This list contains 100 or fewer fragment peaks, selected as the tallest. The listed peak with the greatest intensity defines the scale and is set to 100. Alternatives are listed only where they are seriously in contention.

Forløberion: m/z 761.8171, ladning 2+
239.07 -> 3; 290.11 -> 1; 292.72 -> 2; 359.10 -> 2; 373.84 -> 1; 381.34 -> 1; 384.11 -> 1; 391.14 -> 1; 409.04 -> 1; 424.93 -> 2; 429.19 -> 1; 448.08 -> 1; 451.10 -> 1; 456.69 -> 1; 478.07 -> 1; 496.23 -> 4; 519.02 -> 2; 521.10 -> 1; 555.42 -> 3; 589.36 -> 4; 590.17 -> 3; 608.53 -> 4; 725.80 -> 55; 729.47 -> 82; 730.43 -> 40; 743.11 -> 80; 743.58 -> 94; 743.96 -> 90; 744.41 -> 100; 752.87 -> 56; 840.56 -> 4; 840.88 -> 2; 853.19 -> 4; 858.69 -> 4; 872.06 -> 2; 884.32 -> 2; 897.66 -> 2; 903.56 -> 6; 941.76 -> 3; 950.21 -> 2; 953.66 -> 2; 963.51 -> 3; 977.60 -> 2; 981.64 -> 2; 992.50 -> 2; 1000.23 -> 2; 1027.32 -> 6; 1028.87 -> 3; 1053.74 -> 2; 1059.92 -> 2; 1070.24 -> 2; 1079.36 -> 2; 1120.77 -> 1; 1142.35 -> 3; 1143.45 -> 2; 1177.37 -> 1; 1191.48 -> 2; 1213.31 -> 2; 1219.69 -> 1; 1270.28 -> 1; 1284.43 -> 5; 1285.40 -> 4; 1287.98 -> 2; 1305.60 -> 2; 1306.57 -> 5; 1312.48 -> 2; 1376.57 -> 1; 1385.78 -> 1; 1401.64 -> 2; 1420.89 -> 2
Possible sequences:
- HTAADSSMNQM(+15.99)DAK (65%)
- HTAADSSM(+15.99)NQMDAK (25%)
Positional isomers that this scan does not fully resolve.
Source protein: General transcription and DNA repair factor IIH helicase/translocase subunit XPB/SSL2 (SSL2, Q00578)
Species: Saccharomyces cerevisiae
Fragment assignments, assuming the first:
853.19 → y7
1027.32 → y9
1142.35 → y10
1284.43 → y12
239.07 → b2
496.23 → b5
752.87 → prec-H2O^2
1143.45 → y10 13C
1285.40 → y12 13C

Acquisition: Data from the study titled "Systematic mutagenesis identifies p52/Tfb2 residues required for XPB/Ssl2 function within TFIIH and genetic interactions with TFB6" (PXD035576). Organism of origin: Saccharomyces cerevisiae. The sample: material: Rad3-protein A immunoprecipitate (TFIIH) from whole-cell extract; medium: CSM minus leucine; extract: IgG pull-down, TEV elution, trypsin digest. Digestion was done with trypsin. Which instrument? Orbitrap Eclipse. The fragment scans are low resolution (about ±0.5 m/z).